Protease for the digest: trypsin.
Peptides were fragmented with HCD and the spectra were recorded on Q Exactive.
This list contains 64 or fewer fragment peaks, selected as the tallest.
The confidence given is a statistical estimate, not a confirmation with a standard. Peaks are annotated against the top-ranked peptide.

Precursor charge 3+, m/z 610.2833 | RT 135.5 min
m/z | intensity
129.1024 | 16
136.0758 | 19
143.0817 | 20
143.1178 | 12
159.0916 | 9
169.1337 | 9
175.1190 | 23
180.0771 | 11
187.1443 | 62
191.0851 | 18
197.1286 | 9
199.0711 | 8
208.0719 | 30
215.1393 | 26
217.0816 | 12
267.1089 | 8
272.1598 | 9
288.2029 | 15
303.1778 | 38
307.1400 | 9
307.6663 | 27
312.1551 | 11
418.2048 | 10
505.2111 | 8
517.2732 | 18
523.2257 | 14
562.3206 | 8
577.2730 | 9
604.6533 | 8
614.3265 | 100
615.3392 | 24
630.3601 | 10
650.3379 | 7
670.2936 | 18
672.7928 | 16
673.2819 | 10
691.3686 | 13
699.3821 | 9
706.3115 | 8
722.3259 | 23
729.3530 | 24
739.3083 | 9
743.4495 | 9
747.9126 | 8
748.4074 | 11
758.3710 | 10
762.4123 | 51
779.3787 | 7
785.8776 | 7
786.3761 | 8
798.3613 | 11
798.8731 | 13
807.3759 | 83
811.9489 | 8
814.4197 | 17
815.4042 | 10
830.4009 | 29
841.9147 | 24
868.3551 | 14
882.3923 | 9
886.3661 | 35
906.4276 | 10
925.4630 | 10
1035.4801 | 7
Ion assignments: {"y1 +R": 175.12, "y2 +Q": 303.18, "y3 +D": 418.20, "y4 +V": 517.27, "y5 +P": 614.33, "y5++": 307.67, "y6 +D": 729.35, "y7 +T": 830.40, "b2 +EH": 267.11, "b5 +ANA": 523.23, "b6 +F": 670.29, "b8 +SE": 886.37, "b5-H2O": 505.21, "b8-H2O": 868.36, "DPV internal": 312.16}
Possible peptides:
#1 EHANAFSELTDPVDQR (confidence 0.90)
Formula: C77H117N23O29
Calculated mass: 1827.8388 Da
Error: -5.8 ppm
Matched intensity: 33%
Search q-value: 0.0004
Precursor neutral mass: 1827.828 Da
Residues whose order the peaks leave open: E1-H2, A3-A5, S7-E8